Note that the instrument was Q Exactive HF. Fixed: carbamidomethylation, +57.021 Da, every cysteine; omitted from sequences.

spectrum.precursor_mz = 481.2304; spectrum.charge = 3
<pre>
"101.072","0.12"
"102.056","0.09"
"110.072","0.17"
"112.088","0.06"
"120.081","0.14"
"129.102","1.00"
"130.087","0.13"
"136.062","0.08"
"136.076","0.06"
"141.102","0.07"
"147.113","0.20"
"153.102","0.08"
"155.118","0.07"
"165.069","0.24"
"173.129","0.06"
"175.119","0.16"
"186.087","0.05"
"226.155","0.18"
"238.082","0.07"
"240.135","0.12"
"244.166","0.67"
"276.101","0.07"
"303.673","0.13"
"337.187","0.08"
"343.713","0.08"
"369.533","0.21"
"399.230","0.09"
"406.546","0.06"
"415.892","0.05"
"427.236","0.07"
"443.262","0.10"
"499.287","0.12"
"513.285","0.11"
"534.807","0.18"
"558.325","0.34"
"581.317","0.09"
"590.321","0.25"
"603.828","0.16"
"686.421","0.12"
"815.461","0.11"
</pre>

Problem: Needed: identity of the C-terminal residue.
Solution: Lysine, written K.

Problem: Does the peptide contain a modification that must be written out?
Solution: Reportable modification: yes; oxidation on M1 and phosphorylation on S4.

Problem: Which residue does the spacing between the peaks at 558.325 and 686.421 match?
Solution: The gap equals 128.096 and corresponds to lysine (K), which has a residue mass of 128.095.

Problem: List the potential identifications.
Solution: M(ox)QAS(ph)IEKGGSLPK
Probability: 99%

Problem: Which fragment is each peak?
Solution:
147.113: y1
244.166: y2
558.325: y6
686.421: y7
343.713: y7^2+
815.461: y8
276.101: b2
129.102: y1-18
130.087: y1-17
226.155: y2-18
399.230: y8-18^2+
499.287: y10-98^2+
534.807: y11-98^2+
101.072: imm Q
102.056: imm E

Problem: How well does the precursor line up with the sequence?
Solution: Expected m/z 481.2301; deviation +0.7 ppm.